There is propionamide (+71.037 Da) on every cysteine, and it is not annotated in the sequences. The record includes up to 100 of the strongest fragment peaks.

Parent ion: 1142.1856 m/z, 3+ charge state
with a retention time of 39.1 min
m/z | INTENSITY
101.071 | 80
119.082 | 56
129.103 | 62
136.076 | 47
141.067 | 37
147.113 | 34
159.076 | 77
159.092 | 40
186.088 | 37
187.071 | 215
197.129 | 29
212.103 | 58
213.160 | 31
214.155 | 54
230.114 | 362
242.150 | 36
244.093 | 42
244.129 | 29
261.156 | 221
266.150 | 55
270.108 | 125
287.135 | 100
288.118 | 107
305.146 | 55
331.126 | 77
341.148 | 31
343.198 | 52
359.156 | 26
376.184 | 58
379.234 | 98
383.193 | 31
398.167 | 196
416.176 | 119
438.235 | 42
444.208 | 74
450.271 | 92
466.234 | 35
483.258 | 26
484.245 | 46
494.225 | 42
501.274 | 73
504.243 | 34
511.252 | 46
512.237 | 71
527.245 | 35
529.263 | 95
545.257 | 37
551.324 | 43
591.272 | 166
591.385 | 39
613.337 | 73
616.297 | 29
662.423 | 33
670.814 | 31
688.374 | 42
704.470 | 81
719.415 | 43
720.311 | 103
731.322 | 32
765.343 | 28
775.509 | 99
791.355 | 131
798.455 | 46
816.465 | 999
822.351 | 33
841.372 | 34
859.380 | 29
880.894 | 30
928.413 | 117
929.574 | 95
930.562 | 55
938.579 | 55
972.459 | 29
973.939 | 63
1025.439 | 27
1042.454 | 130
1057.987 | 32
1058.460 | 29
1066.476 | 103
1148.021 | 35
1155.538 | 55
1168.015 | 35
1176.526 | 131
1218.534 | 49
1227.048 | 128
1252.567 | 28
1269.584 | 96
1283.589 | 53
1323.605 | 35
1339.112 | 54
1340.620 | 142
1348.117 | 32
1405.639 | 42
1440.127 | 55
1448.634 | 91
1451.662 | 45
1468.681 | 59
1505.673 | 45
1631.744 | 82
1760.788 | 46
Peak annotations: int TQ (230.114), y2+ (261.156), b2+ (187.071), b4-H2O+ (398.167), y5+ (591.272), y12+ (1340.620), y7+ (791.355), y20++ (1176.526), y9+ (1042.454), y21++ (1227.048), b3-H2O+ (270.108), b4+ (416.176), y8+ (928.413), b3+ (288.118), y6+ (720.311), y18++ (1066.476), y5-H2O++ (287.135), y11+ (1269.584), b5+ (529.263), y25++ (1448.634), y14+ (1631.744), imm Q (101.071), a2+ (159.076), int SDQ (331.126), int QISD (444.208), b5-NH3+ (512.237), y16++ (973.939), y1-H2O+ (129.103), y13+ (1468.681), int TQ-H2O (212.103), y3+ (376.184), y10+ (1155.538), y25-NH3++ (1440.127), int QI-CO (214.155), y23-NH3++ (1339.112), y22++ (1283.589), int TQI (343.198), y21-NH3++ (1218.534), imm Y (136.076), b5-H2O+ (511.252), y15+ (1760.788), y13-NH3+ (1451.662), int DQ (244.093), imm W (159.092), int GQ (186.088), int QI (242.150), y20-NH3++ (1168.015), y12-NH3+ (1323.605), y4+ (504.243), y1+ (147.113), b8-H2O+ (841.372), b7+ (731.322), y12++ (670.814), y15++ (880.894), b8+ (859.380), b9+ (972.459), b6+ (616.297), y2-NH3+ (244.129), y11-NH3+ (1252.567), y9-NH3+ (1025.439), y3-NH3+ (359.156)
Candidate: GETQISDQLTGYGQWEYQANLNHAESQDNK, 0.99
Modifications: none | Formula: C145H214N42O55 | Precursor error: +3.2 ppm | Share of listed intensity explained: 63% | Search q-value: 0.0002 | Stretches of unproven order: G1-E2, G11-Y12, G13-Q14

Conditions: The proteins had been digested by trypsin. The spectra were recorded on Q Exactive.